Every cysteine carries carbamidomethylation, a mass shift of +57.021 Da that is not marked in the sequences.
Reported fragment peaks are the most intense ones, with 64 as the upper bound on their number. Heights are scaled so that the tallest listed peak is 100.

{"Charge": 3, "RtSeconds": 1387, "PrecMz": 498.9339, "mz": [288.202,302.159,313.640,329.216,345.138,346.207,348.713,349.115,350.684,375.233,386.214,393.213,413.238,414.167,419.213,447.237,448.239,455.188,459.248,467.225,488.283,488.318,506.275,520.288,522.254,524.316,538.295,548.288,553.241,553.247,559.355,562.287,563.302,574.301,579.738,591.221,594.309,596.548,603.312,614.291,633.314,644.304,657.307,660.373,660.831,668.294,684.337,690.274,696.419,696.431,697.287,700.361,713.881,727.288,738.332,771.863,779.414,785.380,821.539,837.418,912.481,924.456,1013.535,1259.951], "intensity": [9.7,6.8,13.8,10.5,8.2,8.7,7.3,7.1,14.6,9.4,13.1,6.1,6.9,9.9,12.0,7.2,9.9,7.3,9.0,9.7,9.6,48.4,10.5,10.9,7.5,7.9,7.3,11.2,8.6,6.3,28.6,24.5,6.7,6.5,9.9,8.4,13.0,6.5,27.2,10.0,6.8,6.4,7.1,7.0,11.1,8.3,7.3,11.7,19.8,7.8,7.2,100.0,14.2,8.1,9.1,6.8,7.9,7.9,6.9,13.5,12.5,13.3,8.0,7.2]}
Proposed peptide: TKVELSHPDAELR (confident)
Modified residues: none
Monoisotopic mass: 1493.7838 Da
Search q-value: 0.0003
Observed mass: 1493.780 Da
Annotation:
y2: 288.202
y5++: 302.159
b3: 329.216
y6++: 350.684
y7++: 419.213
internal ELSH: 467.225
y4: 488.283
y5: 603.312
b12++: 660.831
y6: 700.361
y7: 837.418
y8: 924.456

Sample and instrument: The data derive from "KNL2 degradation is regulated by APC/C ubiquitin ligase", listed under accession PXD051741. Species of origin: Arabidopsis thaliana. Sample conditions: extract: IgG bead affinity purification, in-gel tryptic digest. The peptides result from digestion with trypsin. The data come from maXis.